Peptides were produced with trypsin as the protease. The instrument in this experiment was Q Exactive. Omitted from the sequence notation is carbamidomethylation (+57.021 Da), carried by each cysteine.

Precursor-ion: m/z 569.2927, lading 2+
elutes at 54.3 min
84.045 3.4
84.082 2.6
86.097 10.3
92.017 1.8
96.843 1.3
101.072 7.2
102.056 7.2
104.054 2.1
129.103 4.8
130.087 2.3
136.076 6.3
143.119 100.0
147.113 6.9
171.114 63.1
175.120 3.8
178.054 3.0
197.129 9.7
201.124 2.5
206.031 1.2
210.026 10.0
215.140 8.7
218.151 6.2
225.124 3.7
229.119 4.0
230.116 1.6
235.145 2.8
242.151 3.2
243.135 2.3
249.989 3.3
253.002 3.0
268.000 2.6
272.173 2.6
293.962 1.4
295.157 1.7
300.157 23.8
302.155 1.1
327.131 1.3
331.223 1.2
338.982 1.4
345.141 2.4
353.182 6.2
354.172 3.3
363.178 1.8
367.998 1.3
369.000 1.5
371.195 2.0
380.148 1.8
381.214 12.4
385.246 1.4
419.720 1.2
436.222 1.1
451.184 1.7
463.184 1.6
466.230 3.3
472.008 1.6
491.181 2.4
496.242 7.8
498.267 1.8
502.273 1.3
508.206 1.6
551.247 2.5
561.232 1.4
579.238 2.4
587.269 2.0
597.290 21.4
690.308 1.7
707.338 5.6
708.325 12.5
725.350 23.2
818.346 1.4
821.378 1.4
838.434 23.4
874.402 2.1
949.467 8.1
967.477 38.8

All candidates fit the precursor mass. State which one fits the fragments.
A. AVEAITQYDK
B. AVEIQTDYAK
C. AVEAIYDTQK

AVEIQTDYAK (B). Matches (b and y ions) = 7 for A, 12 for B and 7 for C.

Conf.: 0.99
Annotated peaks:
  147.11 y1
  218.15 y2
  381.21 y3
  496.24 y4
  597.29 y5
  725.35 y6
  363.18 y6 2+
  838.43 y7
  419.72 y7 2+
  967.48 y8
  171.11 b2
  300.16 b3
  129.10 y1-H2O
  130.09 y1-NH3
  201.12 y2-NH3
  707.34 y6-H2O
  708.33 y6-NH3
  354.17 y6-H2O 2+
  949.47 y8-H2O
  143.12 a2
  215.14 internal-EI-CO
  225.12 internal-EI-H2O
  229.12 internal-VE
  230.12 internal-QT
  242.15 internal-IQ
  243.14 internal-EI
  327.13 internal-QTD-H2O
  345.14 internal-QTD
  353.18 internal-EIQ-H2O
  371.20 internal-EIQ
  380.15 internal-TDY
  451.18 internal-TDYA
  508.21 internal-QTDY
  84.05 imm E-H2O
  84.08 imm K-NH3
  86.10 imm L/I
  101.07 imm Q
  102.06 imm E
  136.08 imm Y